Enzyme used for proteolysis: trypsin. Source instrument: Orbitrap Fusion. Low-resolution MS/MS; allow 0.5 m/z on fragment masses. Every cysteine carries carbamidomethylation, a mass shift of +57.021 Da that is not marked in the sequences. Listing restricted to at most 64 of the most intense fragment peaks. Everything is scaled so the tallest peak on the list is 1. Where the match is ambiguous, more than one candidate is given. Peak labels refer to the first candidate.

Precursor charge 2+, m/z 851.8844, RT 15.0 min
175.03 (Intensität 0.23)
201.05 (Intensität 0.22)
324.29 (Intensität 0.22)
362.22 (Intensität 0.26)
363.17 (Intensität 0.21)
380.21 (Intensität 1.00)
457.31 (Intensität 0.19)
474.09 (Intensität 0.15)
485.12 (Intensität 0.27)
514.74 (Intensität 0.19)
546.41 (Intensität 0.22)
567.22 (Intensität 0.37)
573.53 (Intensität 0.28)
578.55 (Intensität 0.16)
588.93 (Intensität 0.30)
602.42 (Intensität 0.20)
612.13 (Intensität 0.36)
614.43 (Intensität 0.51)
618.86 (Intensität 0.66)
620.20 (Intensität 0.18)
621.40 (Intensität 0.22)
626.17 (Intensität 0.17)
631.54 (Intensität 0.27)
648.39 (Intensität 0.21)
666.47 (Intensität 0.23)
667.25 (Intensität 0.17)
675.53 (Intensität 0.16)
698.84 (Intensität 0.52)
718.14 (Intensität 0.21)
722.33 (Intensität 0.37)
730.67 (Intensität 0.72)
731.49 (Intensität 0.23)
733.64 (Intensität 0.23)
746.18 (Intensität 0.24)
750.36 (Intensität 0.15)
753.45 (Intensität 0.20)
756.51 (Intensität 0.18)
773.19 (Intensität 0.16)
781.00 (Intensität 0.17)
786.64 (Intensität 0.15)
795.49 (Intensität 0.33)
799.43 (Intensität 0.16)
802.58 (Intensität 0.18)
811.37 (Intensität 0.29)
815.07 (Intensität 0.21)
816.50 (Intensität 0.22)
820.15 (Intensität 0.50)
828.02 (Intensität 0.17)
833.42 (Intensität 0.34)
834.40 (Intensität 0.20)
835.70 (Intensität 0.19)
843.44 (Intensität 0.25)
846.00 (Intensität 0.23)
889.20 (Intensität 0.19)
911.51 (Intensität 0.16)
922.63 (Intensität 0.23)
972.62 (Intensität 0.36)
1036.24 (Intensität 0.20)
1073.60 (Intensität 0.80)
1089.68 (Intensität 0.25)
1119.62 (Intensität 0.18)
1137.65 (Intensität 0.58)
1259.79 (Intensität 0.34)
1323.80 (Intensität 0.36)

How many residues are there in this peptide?
Peptide length = 14 residues.

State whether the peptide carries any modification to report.
Yes. Modification list: oxidation on M11.

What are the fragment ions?
175.03,y1 +R
666.47,y5
922.63,y8 +QGA
1137.65,y10 +TN
1323.80,y11 +W
795.49,y13^2 +EH
380.21,b3 +IEH
1119.62,y10-H2O
362.22,b3-H2O
753.45,a6

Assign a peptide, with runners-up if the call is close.
IEHWTNQGAQM(ox)SER
How sure: 0.99

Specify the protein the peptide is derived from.
Small ribosomal subunit protein bS16 (rpsP, P57474), residues 57 to 70.

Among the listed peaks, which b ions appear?
b3.

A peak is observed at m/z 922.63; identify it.
m/z 922.63: y8, the last 8 residues (QGAQMSER), charge 1+.

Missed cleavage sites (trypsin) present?
Zero missed sites.